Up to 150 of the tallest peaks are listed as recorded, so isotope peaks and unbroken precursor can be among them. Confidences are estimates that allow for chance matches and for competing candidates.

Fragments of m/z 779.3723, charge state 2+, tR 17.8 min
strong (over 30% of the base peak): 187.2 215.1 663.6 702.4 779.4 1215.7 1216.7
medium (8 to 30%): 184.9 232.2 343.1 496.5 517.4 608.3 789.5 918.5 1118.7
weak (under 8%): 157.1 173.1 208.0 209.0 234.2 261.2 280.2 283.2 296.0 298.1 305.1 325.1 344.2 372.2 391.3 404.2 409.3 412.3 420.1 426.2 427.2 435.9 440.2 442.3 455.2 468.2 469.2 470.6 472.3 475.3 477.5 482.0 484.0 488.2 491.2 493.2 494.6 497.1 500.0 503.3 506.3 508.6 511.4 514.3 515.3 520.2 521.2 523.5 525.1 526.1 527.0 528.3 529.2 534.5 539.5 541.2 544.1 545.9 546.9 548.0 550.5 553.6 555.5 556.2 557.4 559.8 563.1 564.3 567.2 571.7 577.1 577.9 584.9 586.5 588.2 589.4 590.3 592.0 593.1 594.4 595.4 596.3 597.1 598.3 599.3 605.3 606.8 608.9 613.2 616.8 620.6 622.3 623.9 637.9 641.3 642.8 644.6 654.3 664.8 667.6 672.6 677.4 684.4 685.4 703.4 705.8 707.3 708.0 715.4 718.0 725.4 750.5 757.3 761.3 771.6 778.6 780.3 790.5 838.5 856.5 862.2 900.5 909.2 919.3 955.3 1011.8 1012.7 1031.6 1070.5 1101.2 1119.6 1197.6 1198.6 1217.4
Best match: DVQPSIESPNTENK [confident]
PTMs: none | Molecular formula: C64H104N18O27 | Calculated mass: 1556.7318 Da | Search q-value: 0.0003 | From protein: Transcription termination factor Rho (rho, B8I1N0) | Measured neutral mass: 1556.730 Da | Order not fixed by the main ion series: D1-V2, T11-E12, N13-K14
Marked peaks:
187.2 → a2
215.1 → b2
261.2 → y2
343.1 → b3
412.3 → a4
440.2 → b4
491.2 → y4
605.3 → y5
608.3 → y11 2+
663.6 → y12-H2O 2+
684.4 → y6-H2O
702.4 → y6
703.4 → y6 isotope
789.5 → y7
790.5 → y7 isotope
838.5 → b8-H2O
856.5 → b8
900.5 → y8-H2O
918.5 → y8
919.3 → y8 isotope
1031.6 → y9
1118.7 → y10
1119.6 → y10 isotope
1215.7 → y11
1216.7 → y11 isotope

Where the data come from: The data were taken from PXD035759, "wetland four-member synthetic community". Sample conditions: organism: Ruminiclostridium cellulolyticum + Desulfovibrio vulgaris + Methanospirillum hungatei + Methanosaeta concilii; strain: H10 + Hildenborough + JF-1 + GP6; material: cells (quad-culture cell pellet); medium: modified VM medium with 10 g/L cellulose. Digestion was done with trypsin. Spectra from LTQ Orbitrap Elite, fragmentation method HCD. The fragment scans are low resolution (about ±0.5 m/z).